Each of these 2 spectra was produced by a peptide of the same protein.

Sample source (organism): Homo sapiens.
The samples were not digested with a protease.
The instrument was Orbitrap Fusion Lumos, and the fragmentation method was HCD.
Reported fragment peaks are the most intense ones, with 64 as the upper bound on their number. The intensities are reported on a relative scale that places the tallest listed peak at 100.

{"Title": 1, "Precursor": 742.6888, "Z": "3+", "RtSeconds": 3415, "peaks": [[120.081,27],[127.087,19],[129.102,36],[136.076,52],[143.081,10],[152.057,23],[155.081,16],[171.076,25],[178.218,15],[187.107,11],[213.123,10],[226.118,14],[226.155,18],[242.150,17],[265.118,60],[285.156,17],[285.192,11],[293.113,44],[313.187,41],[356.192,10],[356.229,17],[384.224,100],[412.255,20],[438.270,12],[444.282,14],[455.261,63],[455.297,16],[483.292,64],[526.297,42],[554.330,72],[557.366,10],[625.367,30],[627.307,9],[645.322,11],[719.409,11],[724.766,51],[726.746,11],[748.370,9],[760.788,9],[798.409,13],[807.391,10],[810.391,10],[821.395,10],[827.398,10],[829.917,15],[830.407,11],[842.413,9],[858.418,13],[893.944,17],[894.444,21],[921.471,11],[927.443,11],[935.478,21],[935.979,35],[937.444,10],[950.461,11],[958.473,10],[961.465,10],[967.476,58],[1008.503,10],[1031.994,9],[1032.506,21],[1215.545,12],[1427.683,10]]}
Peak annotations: {"444.282": "y4", "719.409": "y6 +M(ox)K", "921.471": "y8 +SD", "1008.503": "y9 +S", "829.917": "y14(2+)", "893.944": "y15(2+) +Q", "967.476": "y16(2+) +F", "645.322": "y16(3+)", "1031.994": "y17(2+) +E", "293.113": "b2 +YE", "821.395": "y14-17(2+)", "935.478": "y16-64(2+)", "958.473": "y16-18(2+)", "265.118": "a2", "455.297": "int. KPKT", "120.081": "immonium F", "136.076": "immonium Y", "894.444": "y15(2+)+i", "935.979": "y16-64(2+)+i"}
Assignment: YEFQYRPSFSSDM(ox)KPKTV
Certainty: almost certain

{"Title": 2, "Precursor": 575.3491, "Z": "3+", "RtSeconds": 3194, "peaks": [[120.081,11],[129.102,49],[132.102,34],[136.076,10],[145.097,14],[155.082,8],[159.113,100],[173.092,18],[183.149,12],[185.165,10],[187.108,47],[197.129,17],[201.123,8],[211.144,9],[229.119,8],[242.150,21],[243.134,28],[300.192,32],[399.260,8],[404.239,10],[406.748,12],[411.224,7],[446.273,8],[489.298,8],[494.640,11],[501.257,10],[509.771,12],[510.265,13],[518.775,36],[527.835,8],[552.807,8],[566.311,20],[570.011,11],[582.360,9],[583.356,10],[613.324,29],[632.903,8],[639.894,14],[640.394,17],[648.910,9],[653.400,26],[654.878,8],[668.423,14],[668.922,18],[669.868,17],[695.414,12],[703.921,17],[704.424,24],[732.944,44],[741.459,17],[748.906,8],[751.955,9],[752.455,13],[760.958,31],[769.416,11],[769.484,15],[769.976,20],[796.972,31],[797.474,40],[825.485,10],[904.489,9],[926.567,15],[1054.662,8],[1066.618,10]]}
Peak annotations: {"132.102": "y1 +I", "187.108": "b2 +SV", "300.192": "b3 +L", "399.260": "b4 +V", "926.567": "b9", "1054.662": "b10 +K", "527.835": "b10(2+)", "632.903": "b12(2+) +PL", "668.423": "b13(2+) +A", "732.944": "b14(2+) +E", "796.972": "b15(2+) +Q", "242.150": "y2-18", "243.134": "y2-17", "654.878": "y12-17(2+)", "703.921": "y13-18(2+)", "760.958": "y14-17(2+)", "159.113": "a2", "183.149": "int. PL-28", "211.144": "int. PL", "411.224": "int. PLAE", "668.922": "b13(2+)+i", "704.424": "y13-18(2+)+i", "797.474": "b15(2+)+i"}
Assignment: SVLVKKGDVKPLAEQI
Certainty: almost certain

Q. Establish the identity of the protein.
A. Liver carboxylesterase 1 (CES1, P23141).

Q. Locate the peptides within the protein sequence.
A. SVLVKKGDVKPLAEQI (253-268), YEFQYRPSFSSDMKPKTV (447-464).

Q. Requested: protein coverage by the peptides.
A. Residues covered: 34; residues in the protein: 567; coverage: 6%.